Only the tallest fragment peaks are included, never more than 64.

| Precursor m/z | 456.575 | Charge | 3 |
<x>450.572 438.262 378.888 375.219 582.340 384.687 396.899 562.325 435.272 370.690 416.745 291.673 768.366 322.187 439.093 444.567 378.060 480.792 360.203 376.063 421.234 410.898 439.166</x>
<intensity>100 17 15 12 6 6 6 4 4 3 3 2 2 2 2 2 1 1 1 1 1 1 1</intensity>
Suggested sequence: EDYKLHFIFR
Est. probability: 99%
Modifications: none
Molecular formula: C66H94N16O16
Bonds covered: 7 of 9
Order taken from the database: E1-D2, F9-R10
Fragment matches:
450.572,parent-H2O(3+)
375.219,y8(3+)
582.340,y4
384.687,b6-H2O(2+)
562.325,y8(2+)
435.272,y3
416.745,y6(2+)
291.673,y4(2+)
768.366,b6-H2O
322.187,y2
480.792,y7(2+)
360.203,y5(2+)

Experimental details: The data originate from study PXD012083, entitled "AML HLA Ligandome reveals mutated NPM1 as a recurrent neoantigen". The sample under study is from Homo sapiens. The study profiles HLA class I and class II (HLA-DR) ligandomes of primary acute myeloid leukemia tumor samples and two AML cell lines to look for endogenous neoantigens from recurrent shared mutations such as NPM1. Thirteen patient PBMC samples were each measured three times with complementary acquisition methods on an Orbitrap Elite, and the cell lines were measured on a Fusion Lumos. Recorded for this sample: material: peripheral blood mononuclear cells; clinical group: acute myeloid leukemia; extract: HLA-bound peptides (immunoprecipitation). These are peptides measured without any protease digest. Precursor fragmentation: CID.